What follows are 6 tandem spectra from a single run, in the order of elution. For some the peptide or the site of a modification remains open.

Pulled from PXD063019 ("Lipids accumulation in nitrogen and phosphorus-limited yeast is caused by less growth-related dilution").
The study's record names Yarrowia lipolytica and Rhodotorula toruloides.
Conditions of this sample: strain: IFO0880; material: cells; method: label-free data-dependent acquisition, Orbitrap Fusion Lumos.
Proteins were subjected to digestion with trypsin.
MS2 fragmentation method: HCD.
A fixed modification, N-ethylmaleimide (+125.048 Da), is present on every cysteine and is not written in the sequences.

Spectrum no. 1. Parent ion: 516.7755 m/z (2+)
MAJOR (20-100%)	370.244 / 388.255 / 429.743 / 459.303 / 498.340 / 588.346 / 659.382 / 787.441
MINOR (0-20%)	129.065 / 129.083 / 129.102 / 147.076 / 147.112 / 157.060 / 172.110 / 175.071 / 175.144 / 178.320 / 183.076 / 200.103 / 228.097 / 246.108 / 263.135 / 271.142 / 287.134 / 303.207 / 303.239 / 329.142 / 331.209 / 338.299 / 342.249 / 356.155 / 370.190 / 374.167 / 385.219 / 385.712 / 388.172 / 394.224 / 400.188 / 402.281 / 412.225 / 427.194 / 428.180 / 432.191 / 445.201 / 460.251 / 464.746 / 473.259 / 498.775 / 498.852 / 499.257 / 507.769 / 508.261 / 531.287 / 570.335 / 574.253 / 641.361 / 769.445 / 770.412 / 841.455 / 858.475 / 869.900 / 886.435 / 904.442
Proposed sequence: SSAQAEGVRK (prob. 99%)
Explained intensity: 59%; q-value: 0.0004
Matched peaks:
147.112 y(1)
402.281 y(3)
459.303 y(4)
588.346 y(5)
659.382 y(6)
787.441 y(7)
394.224 y(7)^2
858.475 y(8)
429.743 y(8)^2
473.259 y(9)^2
175.071 b(2)
246.108 b(3)
374.167 b(4)
445.201 b(5)
886.435 b(9)
129.102 y(1)-H2O
570.335 y(5)-H2O
770.412 y(7)-NH3
385.219 y(7)-H2O^2
385.712 y(7)-NH3^2
841.455 y(8)-NH3
464.746 y(9)-NH3^2
157.060 b(2)-H2O
228.097 b(3)-H2O
356.155 b(4)-H2O
427.194 b(5)-H2O
428.180 b(5)-NH3
147.076 a(2)
507.769 precursor-H2O^2
508.261 precursor-NH3^2
200.103 int. AQ
271.142 int. AQA
287.134 int. SAQ

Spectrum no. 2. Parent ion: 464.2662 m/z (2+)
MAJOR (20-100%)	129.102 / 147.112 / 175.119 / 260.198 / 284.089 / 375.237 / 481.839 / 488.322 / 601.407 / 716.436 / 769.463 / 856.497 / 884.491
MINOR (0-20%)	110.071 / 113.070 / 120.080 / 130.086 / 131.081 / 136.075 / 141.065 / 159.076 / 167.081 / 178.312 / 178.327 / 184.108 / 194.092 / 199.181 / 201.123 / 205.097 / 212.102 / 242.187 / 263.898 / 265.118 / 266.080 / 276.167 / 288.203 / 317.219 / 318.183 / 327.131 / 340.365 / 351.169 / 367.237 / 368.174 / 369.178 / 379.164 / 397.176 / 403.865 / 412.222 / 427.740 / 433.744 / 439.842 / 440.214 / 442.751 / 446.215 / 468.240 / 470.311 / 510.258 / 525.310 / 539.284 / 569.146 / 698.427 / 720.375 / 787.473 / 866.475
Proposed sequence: ASAD(-h2o)LIVTR (prob. 50%); alternatively AS(-h2o)ADLIVTR (prob. 30%); alternatively something else (prob. 20%)
The fragments leave the site open.
Matched peaks under the best match:
175.119 y(1)
276.167 y(2)
375.237 y(3)
488.322 y(4)
601.407 y(5)
698.427 y(6)
769.463 y(7)
856.497 y(8)
159.076 b(2)
327.131 b(4)
440.214 b(5)
470.311 y(4)-H2O
141.065 b(2)-H2O
212.102 b(3)-H2O
131.081 a(2)
412.222 a(5)
201.123 int. VT
369.178 int. SAD(-h2o)L

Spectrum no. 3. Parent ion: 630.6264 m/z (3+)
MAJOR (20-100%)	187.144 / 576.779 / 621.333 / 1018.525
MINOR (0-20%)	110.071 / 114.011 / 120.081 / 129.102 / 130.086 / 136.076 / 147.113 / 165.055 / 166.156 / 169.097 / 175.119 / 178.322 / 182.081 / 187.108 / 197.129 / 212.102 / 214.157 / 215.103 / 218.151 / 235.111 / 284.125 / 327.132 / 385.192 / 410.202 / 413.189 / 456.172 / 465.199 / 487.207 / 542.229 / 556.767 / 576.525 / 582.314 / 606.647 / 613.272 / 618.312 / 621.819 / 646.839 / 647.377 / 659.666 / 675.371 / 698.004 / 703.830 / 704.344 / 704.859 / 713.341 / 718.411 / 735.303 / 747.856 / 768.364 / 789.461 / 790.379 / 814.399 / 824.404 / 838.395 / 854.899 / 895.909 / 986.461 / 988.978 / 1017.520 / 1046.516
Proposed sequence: VDFSATTRPHDPTPGEY (prob. 90%)
Explained intensity: 20%; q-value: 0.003
Matched peaks:
182.081 y(1)
465.199 y(4)
838.395 y(15)^2
895.909 y(16)^2
215.103 b(2)
713.341 b(13)^2
790.379 b(15)^2
854.899 b(16)^2
704.344 b(13)-H2O^2
187.108 a(2)
284.125 int. PGE
110.071 immonium H
120.081 immonium F
136.076 immonium Y

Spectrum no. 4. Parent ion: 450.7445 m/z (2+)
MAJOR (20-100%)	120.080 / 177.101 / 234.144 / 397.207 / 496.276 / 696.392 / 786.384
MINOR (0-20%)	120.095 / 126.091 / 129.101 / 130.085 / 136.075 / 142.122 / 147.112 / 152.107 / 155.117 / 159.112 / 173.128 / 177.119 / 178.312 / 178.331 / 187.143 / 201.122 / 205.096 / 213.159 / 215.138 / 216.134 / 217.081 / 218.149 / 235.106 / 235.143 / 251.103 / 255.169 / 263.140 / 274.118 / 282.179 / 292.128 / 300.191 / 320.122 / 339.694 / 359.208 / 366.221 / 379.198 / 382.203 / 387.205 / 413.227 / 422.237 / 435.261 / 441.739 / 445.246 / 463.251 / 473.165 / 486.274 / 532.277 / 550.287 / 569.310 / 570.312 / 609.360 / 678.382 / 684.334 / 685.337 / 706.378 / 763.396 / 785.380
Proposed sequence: GFSLVYSK (prob. 99%)
Explained intensity: 81%; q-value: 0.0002
Matched peaks:
147.112 y(1)
234.144 y(2)
397.207 y(3)
496.276 y(4)
609.360 y(5)
696.392 y(6)
422.237 y(7)^2
205.096 b(2)
292.128 b(3)
129.101 y(1)-H2O
130.085 y(1)-NH3
216.134 y(2)-H2O
379.198 y(3)-H2O
678.382 y(6)-H2O
339.694 y(6)-H2O^2
413.227 y(7)-H2O^2
274.118 b(3)-H2O
387.205 b(4)-H2O
486.274 b(5)-H2O
177.101 a(2)
441.739 precursor-H2O^2
173.128 int. SL-CO
201.122 int. SL
213.159 int. LV
235.106 int. FS
235.143 int. VY-CO
251.103 int. YS
263.140 int. VY
282.179 int. SLV-H2O
300.191 int. SLV
463.251 int. SLVY
120.080 immonium F
136.075 immonium Y

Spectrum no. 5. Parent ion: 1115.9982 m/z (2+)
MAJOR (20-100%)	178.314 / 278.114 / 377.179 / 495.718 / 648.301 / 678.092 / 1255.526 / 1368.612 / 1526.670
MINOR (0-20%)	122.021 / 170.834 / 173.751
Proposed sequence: NYVQEASAISQN(deam)NYPESMGK (prob. 40%); alternatively NYVQEASAISQNN(deam)YPESMGK (prob. 35%); alternatively NYVQEASAISQ(deam)NNYPESMGK (prob. 15%)
The fragments leave the site open.
Matched peaks under the best match:
648.301 y(6)
1255.526 y(11)
1368.612 y(12)
1526.670 y(14)
278.114 b(2)
377.179 b(3)

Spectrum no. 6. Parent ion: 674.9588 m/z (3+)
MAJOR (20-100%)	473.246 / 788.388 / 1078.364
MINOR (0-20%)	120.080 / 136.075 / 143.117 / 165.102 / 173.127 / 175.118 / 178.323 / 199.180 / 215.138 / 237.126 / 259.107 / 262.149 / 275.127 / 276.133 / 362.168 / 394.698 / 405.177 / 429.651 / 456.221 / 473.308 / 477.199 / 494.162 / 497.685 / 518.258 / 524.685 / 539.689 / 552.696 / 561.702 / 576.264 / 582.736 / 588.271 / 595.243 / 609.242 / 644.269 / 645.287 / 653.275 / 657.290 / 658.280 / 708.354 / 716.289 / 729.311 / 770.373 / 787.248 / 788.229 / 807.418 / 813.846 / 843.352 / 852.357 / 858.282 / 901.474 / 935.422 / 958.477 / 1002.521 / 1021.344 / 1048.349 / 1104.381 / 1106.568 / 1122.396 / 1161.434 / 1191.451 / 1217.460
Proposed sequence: FQEISEAYTILSDPNSR and an iron(III) ion in place of three protons (+52.911 Da), position not fixed by the fragments (prob. 90%)
Matched peaks:
175.118 y(1)
262.149 y(2)
473.246 y(4)
237.126 y(4)^2
588.271 y(5)
788.388 y(7)
394.698 y(7)^2
901.474 y(8)
1002.521 y(9)
276.133 b(2)
405.177 b(3)
518.258 b(4)
787.248 b(6)
858.282 b(7)
1021.344 b(8)
1122.396 b(9)
456.221 y(4)-NH3
657.290 y(6)-H2O
658.280 y(6)-NH3
770.373 y(7)-H2O
259.107 b(2)-NH3
1104.381 b(9)-H2O
1217.460 b(10)-H2O
215.138 int. TI
120.080 immonium F
136.075 immonium Y